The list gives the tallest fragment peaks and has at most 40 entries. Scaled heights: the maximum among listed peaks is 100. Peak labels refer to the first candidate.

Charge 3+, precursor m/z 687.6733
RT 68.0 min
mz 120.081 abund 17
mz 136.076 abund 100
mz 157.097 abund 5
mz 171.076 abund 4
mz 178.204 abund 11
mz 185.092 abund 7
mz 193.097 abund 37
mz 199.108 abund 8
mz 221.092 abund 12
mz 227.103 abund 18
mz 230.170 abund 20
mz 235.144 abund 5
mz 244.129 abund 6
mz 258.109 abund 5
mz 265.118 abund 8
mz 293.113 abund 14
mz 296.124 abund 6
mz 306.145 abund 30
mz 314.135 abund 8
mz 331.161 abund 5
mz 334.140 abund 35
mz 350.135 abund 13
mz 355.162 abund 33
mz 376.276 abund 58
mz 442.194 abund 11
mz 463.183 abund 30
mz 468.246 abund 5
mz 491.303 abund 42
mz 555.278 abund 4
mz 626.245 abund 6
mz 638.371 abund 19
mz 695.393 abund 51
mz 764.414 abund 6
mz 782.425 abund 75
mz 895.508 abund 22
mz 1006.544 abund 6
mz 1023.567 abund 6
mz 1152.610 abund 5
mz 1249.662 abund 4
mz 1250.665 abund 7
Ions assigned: 120.081 is F immonium, 136.076 is Y immonium, 157.097 is internal-SP-CO, 171.076 is b2, 185.092 is internal-SP, 193.097 is internal-GY-CO, 199.108 is internal-PE-CO, 221.092 is internal-GY, 227.103 is internal-PE, 230.170 is whole tag, 258.109 is internal-EQ, 265.118 is internal-YE-CO, 293.113 is internal-YE, 296.124 is internal-SPE-H2O, 306.145 is a3, 314.135 is internal-SPE, 334.140 is b3, 350.135 is internal-GYE, 355.162 is internal-PEQ, 376.276 is y1, 442.194 is internal-SPEQ, 463.183 is b4, 468.246 is internal-PEQL, 491.303 is y2, 555.278 is internal-PEQLS, 626.245 is b5, 638.371 is y3, 695.393 is y4, 764.414 is y5-H2O, 782.425 is y5, 895.508 is y6, 1006.544 is y7-NH3, 1023.567 is y7, 1152.610 is y8, 1249.662 is y9
Sequence: [Acetyl]-AGYEYVSPEQLSGFDK[TMT6plex]
Assignment confidence: 99%
Modifications: acetylation on the N-terminus and a TMT 6/10/11-plex tag on K16 | Elemental formula: C91[13C]4H138N19[15N]O31 | Monoisotopic mass: 2059.9941 Da | Mass error: +1.9 ppm | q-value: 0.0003 | Stretches of unproven order: A1-G2, V6-S7

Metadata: The sample comes from Mus musculus. Conditions of this sample: run type: fraction series; material: liver; genotype: Hlcs floxed; time: 24 h fasted; tmt mix: eGFP-injected control and iCre-injected Hlcs liver knockout; fraction: 18. Enzyme: trypsin. Fragmentation: HCD; instrument: Orbitrap Fusion Lumos.